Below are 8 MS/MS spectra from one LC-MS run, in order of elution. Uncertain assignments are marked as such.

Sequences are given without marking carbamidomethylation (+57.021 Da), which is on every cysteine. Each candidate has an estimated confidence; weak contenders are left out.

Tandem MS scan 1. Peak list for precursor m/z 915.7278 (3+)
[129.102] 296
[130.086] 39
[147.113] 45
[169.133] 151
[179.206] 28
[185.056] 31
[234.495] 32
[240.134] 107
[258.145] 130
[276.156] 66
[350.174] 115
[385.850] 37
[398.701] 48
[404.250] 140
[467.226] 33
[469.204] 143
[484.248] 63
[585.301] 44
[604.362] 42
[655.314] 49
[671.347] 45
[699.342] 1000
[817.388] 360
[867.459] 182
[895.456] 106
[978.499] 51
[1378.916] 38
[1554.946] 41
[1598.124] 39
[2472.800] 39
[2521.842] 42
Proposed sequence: RPTETNPVT(ph)SNSDEECNETVKEK as its M+1 isotope
Conf.: very weak
Other candidates: RPTETNPVTSNS(ph)DEECNETVKEK as its M+1 isotope (very weak); RPTETNPVTS(ph)NSDEECNETVKEK as its M+1 isotope (very weak)
Ion assignments, taking the likeliest candidate: b6 699.342, y1-H2O 129.102, y3 404.250, y2-H2O 258.145, b6++ 350.174, b8 895.456, y2 276.156, b4 484.248, b9-H3PO4 978.499, b7++ 398.701, y1 147.113, a6 671.347, b5 585.301, y5 604.362, y1-NH3 130.086, b4-NH3 467.226

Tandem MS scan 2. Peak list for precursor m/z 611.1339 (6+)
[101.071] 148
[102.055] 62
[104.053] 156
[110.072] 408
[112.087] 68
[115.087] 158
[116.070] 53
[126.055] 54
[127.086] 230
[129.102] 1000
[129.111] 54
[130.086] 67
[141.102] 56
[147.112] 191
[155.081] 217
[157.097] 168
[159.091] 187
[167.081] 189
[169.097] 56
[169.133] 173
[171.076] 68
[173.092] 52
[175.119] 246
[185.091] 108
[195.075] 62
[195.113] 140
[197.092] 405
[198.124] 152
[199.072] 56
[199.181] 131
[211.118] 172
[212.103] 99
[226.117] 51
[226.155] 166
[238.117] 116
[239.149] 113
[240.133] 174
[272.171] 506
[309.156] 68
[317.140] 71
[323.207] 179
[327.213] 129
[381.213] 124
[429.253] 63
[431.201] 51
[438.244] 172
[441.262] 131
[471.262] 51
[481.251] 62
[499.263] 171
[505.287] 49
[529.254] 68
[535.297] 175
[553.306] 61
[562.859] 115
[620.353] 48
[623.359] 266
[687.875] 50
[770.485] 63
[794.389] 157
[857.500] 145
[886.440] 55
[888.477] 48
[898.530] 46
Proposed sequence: ARPSSPSTSWHRPASPCPSPGPGHTLPPKPPS(ph)PR as its M+1 isotope
Conf.: weak
Other candidates: none
Ion assignments: y2 272.171, immonium H 110.072, y1 175.119, immonium W 159.091, int(PPK) 323.207, y5-H3PO4 535.297, b2-NH3 211.118, y4-H3PO4 438.244, b5 499.263, b15-H2O++ 794.389, y8-H3PO4 857.500, int(GPG) 212.103, y5++ 317.140, immonium R-NH3 112.087, b10++ 529.254, int(PGPG) 309.156, y8-H3PO4++ 429.253, b5-H2O 481.251

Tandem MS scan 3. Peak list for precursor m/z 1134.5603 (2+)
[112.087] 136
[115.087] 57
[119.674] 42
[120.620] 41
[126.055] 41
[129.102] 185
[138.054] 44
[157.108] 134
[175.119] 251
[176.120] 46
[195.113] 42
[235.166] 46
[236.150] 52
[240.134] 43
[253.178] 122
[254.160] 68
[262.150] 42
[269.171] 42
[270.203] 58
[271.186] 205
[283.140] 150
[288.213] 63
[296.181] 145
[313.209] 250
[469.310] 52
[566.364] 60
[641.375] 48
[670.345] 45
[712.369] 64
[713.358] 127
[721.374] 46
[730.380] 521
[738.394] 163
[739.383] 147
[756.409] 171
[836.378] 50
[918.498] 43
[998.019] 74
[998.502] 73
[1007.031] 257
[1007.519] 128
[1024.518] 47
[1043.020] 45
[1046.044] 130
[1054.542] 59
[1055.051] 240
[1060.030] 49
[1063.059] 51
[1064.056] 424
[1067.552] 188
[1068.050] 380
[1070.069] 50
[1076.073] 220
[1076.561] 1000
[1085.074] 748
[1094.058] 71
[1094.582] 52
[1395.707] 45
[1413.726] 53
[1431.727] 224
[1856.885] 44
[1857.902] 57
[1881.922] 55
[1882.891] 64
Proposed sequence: RRSIQDLTVTGT(ph)EPGQVSSR as its M+1 isotope
Conf.: weak
Other candidates: RRSIQDLTVT(ph)GTEPGQVSSR as its M+1 isotope (very weak); RRSIQDLT(ph)VTGTEPGQVSSR as its M+1 isotope (very weak); RRS(ph)IQDLTVTGTEPGQVSSR as its M+1 isotope (very weak)
Protein: Mitogen-activated protein kinase kinase kinase 7 (MAP3K7, O43318)
Taxon: Homo sapiens
Ion assignments, taking the likeliest candidate: precursor-H3PO4++ 1085.074, y7 730.380, y1 175.119, b2 313.209, b6 756.409, b6-H2O 738.394, int(PGQ) 283.140, b6-NH3 739.383, b2-NH3 296.181, immonium R-NH3 112.087, y1-H2O 157.108, y7-NH3 713.358, b19-H3PO4++ 998.019, y7-H2O 712.369, y14-H3PO4 1413.726, b5 641.375, y1 isotope 176.120, y2 262.150

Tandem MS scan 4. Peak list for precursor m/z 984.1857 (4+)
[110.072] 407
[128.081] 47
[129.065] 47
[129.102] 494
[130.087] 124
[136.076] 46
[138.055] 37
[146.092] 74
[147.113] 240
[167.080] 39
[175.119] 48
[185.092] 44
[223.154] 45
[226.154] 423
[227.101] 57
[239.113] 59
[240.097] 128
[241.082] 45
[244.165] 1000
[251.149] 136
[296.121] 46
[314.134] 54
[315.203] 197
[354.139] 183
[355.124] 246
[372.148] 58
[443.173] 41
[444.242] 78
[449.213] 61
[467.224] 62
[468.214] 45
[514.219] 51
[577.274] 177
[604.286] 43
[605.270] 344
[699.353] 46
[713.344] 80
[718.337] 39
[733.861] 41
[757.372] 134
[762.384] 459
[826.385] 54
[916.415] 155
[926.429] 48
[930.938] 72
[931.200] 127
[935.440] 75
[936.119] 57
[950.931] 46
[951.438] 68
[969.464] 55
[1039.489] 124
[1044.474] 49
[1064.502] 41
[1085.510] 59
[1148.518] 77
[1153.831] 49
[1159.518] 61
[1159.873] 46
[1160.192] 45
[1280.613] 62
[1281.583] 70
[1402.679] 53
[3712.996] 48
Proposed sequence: QQDLHLES(ph)PQRQPEYSPES(ph)PRCQPKPSEEAPK as its M+1 isotope
Conf.: weak
Other candidates: QQDLHLESPQRQPEYS(ph)PES(ph)PRCQPKPSEEAPK as its M+1 isotope (very weak); QQDLHLES(ph)PQRQPEYS(ph)PESPRCQPKPSEEAPK as its M+1 isotope (very weak); QQDLHLESPQRQPEY(ph)SPES(ph)PRCQPKPSEEAPK as its M+1 isotope (very weak)
Protein: Coiled-coil domain-containing protein 86 (CCDC86, Q9H6F5)
Taxon: Homo sapiens
Ion assignments, taking the likeliest candidate: y2 244.165, y1-H2O 129.102, y13++ 762.384, y2-H2O 226.154, immonium H 110.072, b5-NH3 605.270, b3-NH3 355.124, y1 147.113, y3 315.203, b3-H2O 354.139, int(LH) 251.149, y7 757.372, b2-NH3 240.097, y1-NH3 130.087, y4 444.242, b4-H2O 467.224, b2-H2O 239.113, b3 372.148, int(PE) 227.101, int(SPE) 314.134, y24-H3PO4++ 1402.679, immonium Y 136.076, int(LH-CO) 223.154, int(SP) 185.092, b5-H2O 604.286, int(PSEE) 443.173, int(SP-H2O) 167.080

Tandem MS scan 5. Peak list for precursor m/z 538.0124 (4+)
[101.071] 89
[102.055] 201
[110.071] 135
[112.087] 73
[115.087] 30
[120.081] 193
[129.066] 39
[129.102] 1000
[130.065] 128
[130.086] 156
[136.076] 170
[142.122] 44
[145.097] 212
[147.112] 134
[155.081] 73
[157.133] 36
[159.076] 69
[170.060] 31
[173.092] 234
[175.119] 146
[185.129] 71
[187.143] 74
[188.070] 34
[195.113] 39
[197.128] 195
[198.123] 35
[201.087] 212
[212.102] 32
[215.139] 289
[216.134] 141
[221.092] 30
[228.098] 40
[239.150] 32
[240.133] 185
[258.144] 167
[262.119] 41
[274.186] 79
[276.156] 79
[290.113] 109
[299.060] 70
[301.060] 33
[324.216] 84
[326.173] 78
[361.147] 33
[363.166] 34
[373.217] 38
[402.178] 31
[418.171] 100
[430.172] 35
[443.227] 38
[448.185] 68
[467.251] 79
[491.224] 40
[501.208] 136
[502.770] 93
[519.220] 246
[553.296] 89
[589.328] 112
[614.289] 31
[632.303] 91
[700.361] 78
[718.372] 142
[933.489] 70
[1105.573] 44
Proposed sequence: TGS(ph)YGALAEITASKEGQKEK as its M+1 isotope
Conf.: strong
Other candidates: none
Formula: C88H147N24O36P
Explained intensity: 49%
Bond coverage: 8 of 19
Protein: Protein phosphatase 1 regulatory subunit 12A (PPP1R12A, O14974)
Taxon: Homo sapiens
Ion assignments: y1-H2O 129.102, b6-H3PO4 519.220, immonium E 102.055, y6+++ 240.133, immonium Y 136.076, y2-H2O 258.144, y1-NH3 130.086, y6 718.372, y1 147.112, y5 589.328, y9++ 502.770, b7-H3PO4 632.303, immonium Q 101.071, y10++ 553.296, y8++ 467.251, y2 276.156, y6-H2O 700.361, y8 933.489, b2 159.076, b5-H3PO4 448.185, y10 1105.573, b3-H3PO4 228.098, int(KEGQ) 443.227

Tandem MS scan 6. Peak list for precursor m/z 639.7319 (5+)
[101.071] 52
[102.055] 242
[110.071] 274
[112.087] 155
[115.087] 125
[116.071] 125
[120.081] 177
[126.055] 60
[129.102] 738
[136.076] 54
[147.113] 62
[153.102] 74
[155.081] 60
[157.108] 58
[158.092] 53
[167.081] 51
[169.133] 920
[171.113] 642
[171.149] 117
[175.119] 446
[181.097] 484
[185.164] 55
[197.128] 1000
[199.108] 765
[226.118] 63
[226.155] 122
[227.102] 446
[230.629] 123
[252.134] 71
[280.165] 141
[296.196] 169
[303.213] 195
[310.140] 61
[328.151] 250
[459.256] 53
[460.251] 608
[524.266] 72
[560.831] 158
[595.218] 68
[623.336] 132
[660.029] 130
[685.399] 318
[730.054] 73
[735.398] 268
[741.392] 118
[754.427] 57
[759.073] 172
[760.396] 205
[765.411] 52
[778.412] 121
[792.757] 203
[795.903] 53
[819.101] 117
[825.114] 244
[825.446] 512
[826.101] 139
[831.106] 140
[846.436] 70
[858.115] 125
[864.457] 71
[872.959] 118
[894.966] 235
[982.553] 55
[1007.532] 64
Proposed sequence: TPEPVVPTAPELRPSTSTDRPVT(ph)PKPTSR as its M+1 isotope
Conf.: weak
Other candidates: TPEPVVPT(ph)APELRPSTSTDRPVTPKPTSR as its M+1 isotope (very weak); TPEPVVPTAPELRPS(ph)TSTDRPVTPKPTSR as its M+1 isotope (very weak); TPEPVVPTAPELRPSTS(ph)TDRPVTPKPTSR as its M+1 isotope (very weak)
Protein: Mediator of DNA damage checkpoint protein 1 (MDC1, Q14676)
Taxon: Homo sapiens
Ion assignments, taking the likeliest candidate: b2 199.108, a2 171.113, y4 460.251, b2-H2O 181.097, y1 175.119, y6 685.399, b3 328.151, immonium E 102.055, int(PVV) 296.196, y10-H3PO4++ 560.831, immonium R-NH3 112.087, b6 623.336, y4++ 230.629, b5 524.266, b3-H2O 310.140, y1-H2O 157.108, y1-NH3 158.092

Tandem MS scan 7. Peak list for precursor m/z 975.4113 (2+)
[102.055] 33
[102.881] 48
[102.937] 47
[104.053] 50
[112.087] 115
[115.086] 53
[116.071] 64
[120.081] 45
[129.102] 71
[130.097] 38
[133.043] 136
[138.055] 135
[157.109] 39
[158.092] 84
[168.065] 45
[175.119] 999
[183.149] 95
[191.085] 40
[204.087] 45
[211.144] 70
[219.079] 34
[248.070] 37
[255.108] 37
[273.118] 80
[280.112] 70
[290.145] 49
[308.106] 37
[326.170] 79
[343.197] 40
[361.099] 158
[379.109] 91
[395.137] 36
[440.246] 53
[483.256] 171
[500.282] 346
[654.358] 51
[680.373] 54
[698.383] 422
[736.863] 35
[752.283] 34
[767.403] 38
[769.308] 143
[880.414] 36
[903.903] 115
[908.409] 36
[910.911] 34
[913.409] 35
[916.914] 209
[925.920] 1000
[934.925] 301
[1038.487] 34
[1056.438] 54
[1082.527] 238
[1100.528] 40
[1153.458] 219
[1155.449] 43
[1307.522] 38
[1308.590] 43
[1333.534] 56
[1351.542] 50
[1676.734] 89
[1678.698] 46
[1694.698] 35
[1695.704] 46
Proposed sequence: MSCFSRPSMS(ph)PTPLDR as its M+1 isotope
Conf.: very strong
Other candidates: none
Formula: C77H126N23O28PS3
Explained intensity: 72%
Bond coverage: 7 of 15
Protein: Serine/arginine repetitive matrix protein 2 (SRRM2, Q9UQ35)
Taxon: Homo sapiens
Ion assignments: precursor-H3PO4++ 925.920, y1 175.119, y6 698.383, y4 500.282, y10-H3PO4 1082.527, b10-H3PO4 1153.458, y4-NH3 483.256, b3-H2O 361.099, b6 769.308, immonium C(cam) 133.043, immonium R-NH3 112.087, int(PL-CO) 183.149, b3 379.109, b15-H3PO4 1676.734, y1-NH3 158.092, y2-NH3 273.118, int(PLD) 326.170, int(CF-CO) 280.112, int(PL) 211.144, y6-H2O 680.373, immonium M 104.053, y2 290.145, immonium F 120.081, a2 191.085, y1-H2O 157.109, y7-H3PO4 767.403, int(CF) 308.106, int(SC) 248.070, int(SCF) 395.137, y13-H3PO4++ 736.863, b6-NH3 752.283, b2 219.079

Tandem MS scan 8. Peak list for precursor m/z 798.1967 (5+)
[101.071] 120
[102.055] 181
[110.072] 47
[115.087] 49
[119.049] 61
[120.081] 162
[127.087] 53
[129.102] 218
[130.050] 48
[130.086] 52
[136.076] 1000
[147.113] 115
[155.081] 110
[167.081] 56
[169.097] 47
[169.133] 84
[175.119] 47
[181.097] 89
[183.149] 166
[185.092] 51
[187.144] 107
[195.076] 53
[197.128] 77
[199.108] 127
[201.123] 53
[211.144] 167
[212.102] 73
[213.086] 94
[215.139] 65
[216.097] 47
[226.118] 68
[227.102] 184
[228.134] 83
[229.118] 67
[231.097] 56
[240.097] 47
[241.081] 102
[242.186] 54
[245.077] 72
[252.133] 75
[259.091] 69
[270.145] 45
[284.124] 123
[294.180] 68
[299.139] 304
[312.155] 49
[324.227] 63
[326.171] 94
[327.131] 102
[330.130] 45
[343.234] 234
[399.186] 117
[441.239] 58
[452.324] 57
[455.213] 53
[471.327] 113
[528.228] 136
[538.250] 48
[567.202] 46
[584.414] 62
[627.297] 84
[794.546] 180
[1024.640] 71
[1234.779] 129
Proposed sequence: YYPTAEEVY(ph)GPEVETIVQEEDTQPLTEPIIKPVK as its M+2 isotope
Conf.: very weak
Other candidates: YYPT(ph)AEEVYGPEVETIVQEEDTQPLTEPIIKPVK as its M+2 isotope (very weak); YYPTAEEVYGPEVET(ph)IVQEEDTQPLTEPIIKPVK as its M+2 isotope (very weak); YYPTAEEVYGPEVETIVQEEDT(ph)QPLTEPIIKPVK as its M+2 isotope (very weak)
Ion assignments, taking the likeliest candidate: immonium Y 136.076, a2 299.139, y3 343.234, y1-H2O 129.102, immonium E 102.055, y7 794.546, int(PTAEE) 528.228, y11 1234.779, int(GPE) 284.124, immonium Q 101.071, int(PTAE) 399.186, y1 147.113, y4 471.327, b2 327.131, int(PEV) 326.171, int(PTAEEV) 627.297, int(PTA-H2O) 252.133, y9 1024.640, int(PII) 324.227, y5 584.414, int(PIIK) 452.324, int(PEVE) 455.213, y1-NH3 130.086, int(AEE) 330.130, int(PTA) 270.145

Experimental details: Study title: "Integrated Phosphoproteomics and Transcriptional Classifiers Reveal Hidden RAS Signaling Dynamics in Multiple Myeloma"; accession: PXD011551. Material from Homo sapiens was analysed. Cells lysed in guanidine HCl, trypsin digested, desalted on C18, phosphopeptides enriched by Fe3+-IMAC; nanoLC 3.5 h gradient on C18, Q Exactive Plus, data-dependent HCD, label-free. Recorded for this sample: health: multiple myeloma; strain: MM.1S; extract: phosphopeptide enrichment (Fe3+-IMAC). Digestion was done with trypsin. Acquired on Q Exactive Plus with HCD.